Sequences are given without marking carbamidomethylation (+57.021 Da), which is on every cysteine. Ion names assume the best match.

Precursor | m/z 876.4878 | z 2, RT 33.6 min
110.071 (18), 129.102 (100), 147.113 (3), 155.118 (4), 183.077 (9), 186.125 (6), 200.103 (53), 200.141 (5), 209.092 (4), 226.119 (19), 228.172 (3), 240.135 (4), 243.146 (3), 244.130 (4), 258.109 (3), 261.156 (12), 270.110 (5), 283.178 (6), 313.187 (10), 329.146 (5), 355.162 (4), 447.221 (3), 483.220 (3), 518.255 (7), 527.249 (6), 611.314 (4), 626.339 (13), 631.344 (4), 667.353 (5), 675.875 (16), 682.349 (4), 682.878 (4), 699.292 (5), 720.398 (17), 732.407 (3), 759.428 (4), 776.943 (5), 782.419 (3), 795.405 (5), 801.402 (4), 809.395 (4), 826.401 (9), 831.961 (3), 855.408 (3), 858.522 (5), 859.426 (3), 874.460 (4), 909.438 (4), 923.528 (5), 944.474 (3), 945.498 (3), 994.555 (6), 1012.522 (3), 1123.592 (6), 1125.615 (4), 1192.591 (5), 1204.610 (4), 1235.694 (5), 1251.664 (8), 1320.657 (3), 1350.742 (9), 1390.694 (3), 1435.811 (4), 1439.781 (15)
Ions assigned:
ion	m/z
y13	1439.78
y13(2+)	720.40
y14(2+)	776.94
b2	200.10
b3	313.19
b6	667.35
b7	795.41
b11	1235.69
b13	1435.81
b14(2+)	782.42
b15(2+)	831.96
b2-NH3	183.08
int. AEQ	329.15
int. PQE	355.16
int. PQEQ	483.22
int. PQEQK	611.31
int. PQEQKA	682.35
Top candidate: AQLPQEQKAKIAEQVA (99%)
Elemental formula: C76H130N22O25 | Monoisotopic mass: 1750.9577 Da | Share of listed intensity explained: 30% | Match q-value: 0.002 | Protein match: Catenin alpha-1 (CTNNA1, P35221) | Protein positions: 674-689 | Species: Homo sapiens | Order taken from the database: A1-Q2, P4-E6, K8-I11, A12-E13

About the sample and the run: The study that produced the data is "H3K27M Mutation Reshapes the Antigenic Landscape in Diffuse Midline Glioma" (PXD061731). The origin of the sample is Homo sapiens. Cell pellets lysed in CHAPS buffer; HLA-I complexes immunoprecipitated with W6/32 on magnetic protein A beads; acid elution, C18 cleanup, stepwise acetonitrile fractions pooled into three pools; nanoLC C18 90-min gradient, Orbitrap Exploris 480 DDA, HCD. Experimental condition: strain: BT245; material: cells; genotype: H3K27M knockout (mutant H3F3A allele disrupted); health: diffuse midline glioma, H3K27-altered; treatment: untreated; medium: tumour stem medium; extract: HLA class I immunoprecipitation (W6/32). The peptides were not produced by a protease digestion step. Acquisition details: instrument Orbitrap Exploris 480, fragmentation HCD.